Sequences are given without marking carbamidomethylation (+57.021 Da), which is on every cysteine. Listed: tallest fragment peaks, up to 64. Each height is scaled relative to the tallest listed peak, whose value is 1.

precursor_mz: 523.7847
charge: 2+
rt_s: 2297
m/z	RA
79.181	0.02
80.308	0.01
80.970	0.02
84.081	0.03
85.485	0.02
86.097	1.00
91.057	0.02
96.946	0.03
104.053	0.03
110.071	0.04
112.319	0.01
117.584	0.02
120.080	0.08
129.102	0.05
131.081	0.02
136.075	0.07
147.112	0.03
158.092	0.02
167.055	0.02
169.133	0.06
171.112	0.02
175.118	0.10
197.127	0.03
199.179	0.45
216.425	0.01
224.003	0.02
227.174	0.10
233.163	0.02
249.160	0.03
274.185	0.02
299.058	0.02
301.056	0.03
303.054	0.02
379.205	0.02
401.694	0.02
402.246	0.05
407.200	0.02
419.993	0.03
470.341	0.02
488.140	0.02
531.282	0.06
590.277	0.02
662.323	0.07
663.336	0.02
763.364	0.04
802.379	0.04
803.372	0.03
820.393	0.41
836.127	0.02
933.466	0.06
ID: LLGTMEQVR, firm, 99%
Explained intensity: 74%
Backbone bonds with an ion: 8 of 8
Taxon: Nitrospira moscoviensis
Observed mass: 1045.555 Da
Order not shown by the fragments: none
Annotation: Imm-L/I (86.097); Imm-M (104.053); y(1)-NH3 (158.092); internal LG (171.112); y(1) (175.118); a(2) (199.179); b(2) (227.174); y(2) (274.185); y(7)-H2O++ (401.694); y(3) (402.246); y(4) (531.282); y(5) (662.323); y(6) (763.364); y(7)-H2O (802.379); y(7)-NH3 (803.372); y(7) (820.393); y(8) (933.466)

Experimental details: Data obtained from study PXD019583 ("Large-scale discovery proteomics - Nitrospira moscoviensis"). In terms of species, the sample is from Nitrospira moscoviensis. Sample details: run type: fraction series; strain: M-1; genome: NZ_CP011801.1; material: cells; medium: NOB mineral salts medium with nitrite; setting: membrane bioreactor, steady state; extract: soluble protein fraction, high pH reversed-phase fractionated; fraction: high pH fraction 5. Digestion: trypsin. Recorded on Q Exactive.